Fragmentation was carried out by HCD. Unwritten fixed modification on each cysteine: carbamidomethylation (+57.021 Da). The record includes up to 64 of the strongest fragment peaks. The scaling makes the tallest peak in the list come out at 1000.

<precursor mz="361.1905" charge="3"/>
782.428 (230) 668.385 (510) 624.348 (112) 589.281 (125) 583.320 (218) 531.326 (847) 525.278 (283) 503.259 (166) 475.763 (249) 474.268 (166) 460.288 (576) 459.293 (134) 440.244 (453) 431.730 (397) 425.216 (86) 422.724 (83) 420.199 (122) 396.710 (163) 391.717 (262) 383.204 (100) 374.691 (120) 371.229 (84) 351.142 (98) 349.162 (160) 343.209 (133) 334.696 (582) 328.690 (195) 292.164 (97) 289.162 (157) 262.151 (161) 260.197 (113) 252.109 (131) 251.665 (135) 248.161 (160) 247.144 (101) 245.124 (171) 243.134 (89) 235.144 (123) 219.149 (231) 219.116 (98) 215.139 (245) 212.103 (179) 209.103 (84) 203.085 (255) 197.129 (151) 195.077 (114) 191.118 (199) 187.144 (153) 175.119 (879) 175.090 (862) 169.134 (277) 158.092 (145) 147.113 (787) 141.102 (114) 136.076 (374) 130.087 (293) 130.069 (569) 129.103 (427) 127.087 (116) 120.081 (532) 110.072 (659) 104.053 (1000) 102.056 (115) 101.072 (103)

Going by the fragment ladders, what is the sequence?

Precursor m/z = 361.1905, charge = 3+, neutral mass = 1080.550 Da.

Beginning at water plus a proton (19.018), read the y ions from the C-terminus:
y1 175.119: +156.101 = R
y2 262.151: +87.032 = S
y4 460.288: +198.137 = perhaps V + V
y5 531.326: +71.038 = A
y6 668.385: +137.059 = H
y7 782.428: +114.043 = N
From the final y ion to the full peptide (MH+): 299.13 = unidentified residues

Result: <299.13>NHA<198.137>SR, incomplete where a mass is shown.

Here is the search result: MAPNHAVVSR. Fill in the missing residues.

MAP accounts for the 299.13 gap (calc. 299.130).
VV accounts for the 198.137 gap (calc. 198.137).
Calculated mass 1080.550 Da; observed 1080.550 Da.

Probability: 99%
Peak assignments: y(1) +R = 175.119, y(2) +S = 262.151, y(4) +VV = 460.288, y(5) +A = 531.326, y(6) +H = 668.385, y(6)++ = 334.696, y(7) +N = 782.428, y(7)++ = 391.717, y(8)++ +P = 440.244, y(9)++ +A = 475.763, b(2) +MA = 203.085, y(1)-NH3 = 158.092, y(2)-NH3 = 245.124, y(3)-H2O = 343.209, y(7)-NH3++ = 383.204, y(8)-NH3++ = 431.730, a(2) = 175.090, int(HA) = 209.103, int(PN) = 212.103, int(NH) = 252.109, int(PNH) = 349.162, int(APNH) = 420.199, Imm-M = 104.053, Imm-H = 110.072